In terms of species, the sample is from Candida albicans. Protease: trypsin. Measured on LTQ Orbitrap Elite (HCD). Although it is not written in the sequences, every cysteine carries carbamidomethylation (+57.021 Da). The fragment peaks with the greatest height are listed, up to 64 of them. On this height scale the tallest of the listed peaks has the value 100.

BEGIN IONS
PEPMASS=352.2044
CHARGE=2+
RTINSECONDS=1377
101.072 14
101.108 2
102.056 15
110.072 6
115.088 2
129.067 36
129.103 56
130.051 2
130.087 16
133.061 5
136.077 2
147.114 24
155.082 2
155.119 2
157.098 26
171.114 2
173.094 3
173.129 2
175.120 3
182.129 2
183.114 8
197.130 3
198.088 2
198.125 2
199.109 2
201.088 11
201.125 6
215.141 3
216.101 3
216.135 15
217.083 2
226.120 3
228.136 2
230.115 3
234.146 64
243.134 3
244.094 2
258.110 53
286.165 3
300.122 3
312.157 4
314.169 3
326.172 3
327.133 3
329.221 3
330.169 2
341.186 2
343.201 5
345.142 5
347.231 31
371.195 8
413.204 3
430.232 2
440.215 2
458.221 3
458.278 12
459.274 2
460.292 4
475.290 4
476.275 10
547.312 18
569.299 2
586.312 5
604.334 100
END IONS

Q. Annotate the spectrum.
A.
147.114  y1
234.146  y2
347.231  y3
476.275  y4
547.312  y5
604.334  y6
157.098  b2
228.136  b3
130.087  y1-NH3
216.135  y2-H2O
329.221  y3-H2O
129.103  a2
343.201  precursor-H2O^2
101.072  internal-GA-CO
129.067  internal-GA
173.094  internal-AE-CO
173.129  internal-LS-CO
183.114  internal-LS-H2O
201.088  internal-AE
201.125  internal-LS
215.141  internal-EL-CO
243.134  internal-EL
258.110  internal-GAE
312.157  internal-ELS-H2O
330.169  internal-ELS
371.195  internal-GAEL
101.108  Imm-K
102.056  Imm-E

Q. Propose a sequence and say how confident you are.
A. {"VGAELSK": "confident"}

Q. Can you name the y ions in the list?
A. y1, y2, y3, y4, y5 and y6.